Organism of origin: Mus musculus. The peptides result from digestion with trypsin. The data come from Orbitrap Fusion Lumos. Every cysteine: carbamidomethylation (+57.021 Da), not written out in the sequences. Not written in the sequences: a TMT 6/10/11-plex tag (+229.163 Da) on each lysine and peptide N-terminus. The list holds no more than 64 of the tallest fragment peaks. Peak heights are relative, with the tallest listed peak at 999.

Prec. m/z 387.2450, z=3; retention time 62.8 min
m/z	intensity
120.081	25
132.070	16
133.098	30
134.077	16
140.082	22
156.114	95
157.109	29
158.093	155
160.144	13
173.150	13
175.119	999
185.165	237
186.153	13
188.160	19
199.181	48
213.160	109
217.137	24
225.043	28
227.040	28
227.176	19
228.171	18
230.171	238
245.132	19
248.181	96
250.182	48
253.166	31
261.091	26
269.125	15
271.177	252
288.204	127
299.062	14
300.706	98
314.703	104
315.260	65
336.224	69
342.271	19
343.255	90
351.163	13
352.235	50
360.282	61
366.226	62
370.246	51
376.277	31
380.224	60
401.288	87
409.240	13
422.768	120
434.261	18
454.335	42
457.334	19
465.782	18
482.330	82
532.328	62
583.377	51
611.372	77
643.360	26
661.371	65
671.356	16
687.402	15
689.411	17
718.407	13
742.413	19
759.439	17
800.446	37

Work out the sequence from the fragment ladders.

The precursor ion at m/z 387.2450 carries charge 3+, so its neutral mass is 1158.713 Da.

We read the y series from the C-terminus, starting from water plus a proton (19.018):
y1 175.119: +156.101 = R
y2 288.204: +113.085 = L/I
y3 401.288: +113.084 = L/I
y4 532.328: +131.040 = M
y5 661.371: +129.043 = E
Last y -> MH+ (whole peptide): 498.35 = tentatively L/I + R, after taking off the terminal +229.16, order unknown

The b-ion series, read from the N-terminus, with a start of 1.007 (one proton):
b1 343.255: +342.248 = L/I with the terminal +229.16
b 759.439: +416.184 = a gap that this step does not resolve
How far from the last b ion to MH+ minus water? 382.27 = a gap that this step does not resolve

b 343.255 plus y 661.371 differs from the neutral mass plus two protons by 156.10 = R

Match = LREMLIR, mass (calc.) = 1158.711 Da. Note that the steps do not separate L from I.

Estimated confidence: 99%
Fragment assignments:
- y1, 175.119
- y2, 288.204
- y3, 401.288
- y4, 532.328
- y5, 661.371
- y6++, 409.240
- b1, 343.255
- b2++, 250.182
- b3++, 314.703
- b4, 759.439
- b4++, 380.224
- y1-H2O, 157.109
- y1-NH3, 158.093
- y2-NH3, 271.177
- y5-H2O, 643.360
- y6-NH3, 800.446
- b2-NH3, 482.330
- b3-NH3, 611.372
- b4-NH3, 742.413
- a1, 315.260
- LI-CO internal, 199.181
- ML-CO internal, 217.137
- LI internal, 227.176
- ML internal, 245.132
- EM internal, 261.091
- cleaved tag, 230.171